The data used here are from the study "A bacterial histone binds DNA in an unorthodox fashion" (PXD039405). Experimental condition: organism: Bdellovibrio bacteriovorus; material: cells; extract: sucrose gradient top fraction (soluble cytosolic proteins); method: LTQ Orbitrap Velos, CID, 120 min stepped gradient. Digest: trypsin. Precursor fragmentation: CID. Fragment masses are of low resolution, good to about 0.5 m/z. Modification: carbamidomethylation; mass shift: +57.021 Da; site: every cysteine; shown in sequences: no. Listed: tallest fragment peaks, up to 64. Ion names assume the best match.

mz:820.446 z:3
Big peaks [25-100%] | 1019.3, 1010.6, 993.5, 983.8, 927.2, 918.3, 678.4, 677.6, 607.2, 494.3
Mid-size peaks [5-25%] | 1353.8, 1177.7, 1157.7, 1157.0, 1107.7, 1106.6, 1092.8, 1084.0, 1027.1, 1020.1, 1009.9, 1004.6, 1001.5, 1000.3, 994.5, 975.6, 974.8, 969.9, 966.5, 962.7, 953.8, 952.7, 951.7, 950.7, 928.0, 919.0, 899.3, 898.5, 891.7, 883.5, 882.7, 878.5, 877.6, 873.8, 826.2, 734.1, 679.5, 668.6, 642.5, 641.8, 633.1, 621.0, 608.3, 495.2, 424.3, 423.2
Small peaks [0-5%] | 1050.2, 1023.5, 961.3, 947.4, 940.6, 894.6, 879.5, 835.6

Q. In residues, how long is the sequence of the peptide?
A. Residue count: 23.

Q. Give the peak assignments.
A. [(423.2, "y3"), (494.3, "y4"), (607.2, "y5"), (678.4, "y6"), (878.5, "y8"), (993.5, "y9"), (1106.6, "y10"), (1177.7, "y11"), (873.8, "y17^2"), (940.6, "b8"), (641.8, "b12^2"), (1353.8, "b13"), (677.6, "b13^2"), (734.1, "b14^2"), (891.7, "b17^2"), (927.2, "b18^2"), (983.8, "b19^2"), (1019.3, "b20^2"), (1092.8, "b21^2"), (1157.0, "b22^2"), (424.3, "y3 13C"), (495.2, "y4 13C"), (608.3, "y5 13C"), (679.5, "y6 13C"), (879.5, "y8 13C"), (994.5, "y9 13C"), (1107.7, "y10 13C")]

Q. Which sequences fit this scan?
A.
1. VALYEHLNGTLAALDSLALAFEK	secure